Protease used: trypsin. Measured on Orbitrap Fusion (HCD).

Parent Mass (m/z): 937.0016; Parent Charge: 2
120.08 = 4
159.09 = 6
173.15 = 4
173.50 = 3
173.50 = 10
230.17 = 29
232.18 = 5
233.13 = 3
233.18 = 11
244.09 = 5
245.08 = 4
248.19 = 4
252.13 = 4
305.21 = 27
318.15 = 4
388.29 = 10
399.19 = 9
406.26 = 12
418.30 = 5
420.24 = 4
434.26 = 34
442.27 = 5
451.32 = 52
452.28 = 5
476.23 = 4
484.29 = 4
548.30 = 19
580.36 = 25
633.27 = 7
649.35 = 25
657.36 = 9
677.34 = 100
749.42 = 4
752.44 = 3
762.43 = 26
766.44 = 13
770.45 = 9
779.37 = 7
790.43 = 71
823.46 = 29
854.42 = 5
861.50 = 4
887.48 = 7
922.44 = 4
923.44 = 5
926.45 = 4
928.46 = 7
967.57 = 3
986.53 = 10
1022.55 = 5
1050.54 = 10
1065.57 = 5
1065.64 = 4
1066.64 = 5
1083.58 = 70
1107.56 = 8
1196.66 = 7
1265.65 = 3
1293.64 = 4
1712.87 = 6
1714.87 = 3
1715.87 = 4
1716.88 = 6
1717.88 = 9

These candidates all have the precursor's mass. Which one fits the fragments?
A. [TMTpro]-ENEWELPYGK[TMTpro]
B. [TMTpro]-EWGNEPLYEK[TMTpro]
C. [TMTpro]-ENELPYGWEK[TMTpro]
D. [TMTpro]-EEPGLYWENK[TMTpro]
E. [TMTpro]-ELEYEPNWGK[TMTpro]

Choose C, [TMTpro]-ENELPYGWEK[TMTpro]. Matching b and y ions: 5 for A, 5 for B, 15 for C, 2 for D and 2 for E.

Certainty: 0.99
Identified fragments:
  451.32 y1
  580.36 y2
  766.44 y3
  823.46 y4
  986.53 y5
  1083.58 y6
  1196.66 y7
  434.26 b1
  548.30 b2
  677.34 b3
  790.43 b4
  887.48 b5
  1050.54 b6
  1107.56 b7
  1293.64 b8
  749.42 y3-NH3
  1065.57 y6-H2O
  406.26 a1
  649.35 a3
  762.43 a4
  1022.55 a6
  1265.65 a8
  244.09 NE internal
  318.15 PYG internal
  633.27 PYGWE internal
  159.09 immonium W
  305.21 whole tag